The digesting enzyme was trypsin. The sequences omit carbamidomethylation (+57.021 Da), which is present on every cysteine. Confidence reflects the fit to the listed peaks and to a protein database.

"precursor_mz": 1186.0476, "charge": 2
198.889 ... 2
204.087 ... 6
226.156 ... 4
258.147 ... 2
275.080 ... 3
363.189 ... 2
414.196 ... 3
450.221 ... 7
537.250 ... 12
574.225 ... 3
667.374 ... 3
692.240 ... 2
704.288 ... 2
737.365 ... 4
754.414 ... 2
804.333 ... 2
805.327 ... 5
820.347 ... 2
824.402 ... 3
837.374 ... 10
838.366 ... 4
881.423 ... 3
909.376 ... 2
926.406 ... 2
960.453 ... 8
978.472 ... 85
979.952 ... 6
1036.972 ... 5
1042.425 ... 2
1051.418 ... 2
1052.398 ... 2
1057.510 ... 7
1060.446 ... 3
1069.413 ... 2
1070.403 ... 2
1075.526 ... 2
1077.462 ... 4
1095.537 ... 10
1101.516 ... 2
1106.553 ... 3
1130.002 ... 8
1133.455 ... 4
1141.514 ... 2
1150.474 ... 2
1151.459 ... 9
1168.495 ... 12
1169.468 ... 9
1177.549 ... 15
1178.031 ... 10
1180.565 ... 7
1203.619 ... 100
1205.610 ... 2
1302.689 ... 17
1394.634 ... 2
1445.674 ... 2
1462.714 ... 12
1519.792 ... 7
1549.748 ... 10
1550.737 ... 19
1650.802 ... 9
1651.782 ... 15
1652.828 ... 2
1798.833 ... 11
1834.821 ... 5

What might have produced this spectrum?
IGENCFTSCVPKPGSSLSSSEK
Confidence: 99%

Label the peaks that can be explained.
226.16: internal PK; 258.15: y2-18; 275.08: internal NC; 363.19: y3; 414.20: b4; 450.22: y4; 537.25: y5; 574.23: b5; 737.37: y7; 804.33: b7-18; 805.33: b7-17; 824.40: y8; 881.42: y9; 909.38: b8; 960.45: y10-18; 978.47: y10; 1051.42: b9-18; 1052.40: b9-17; 1069.41: b9; 1106.55: y11; 1150.47: b10-18; 1151.46: b10-17; 1168.50: b10; 1177.55: precursor-17(2+); 1203.62: y12; 1302.69: y13; 1445.67: y14-17; 1462.71: y14; 1549.75: y15; 1650.80: y16; 1834.82: b17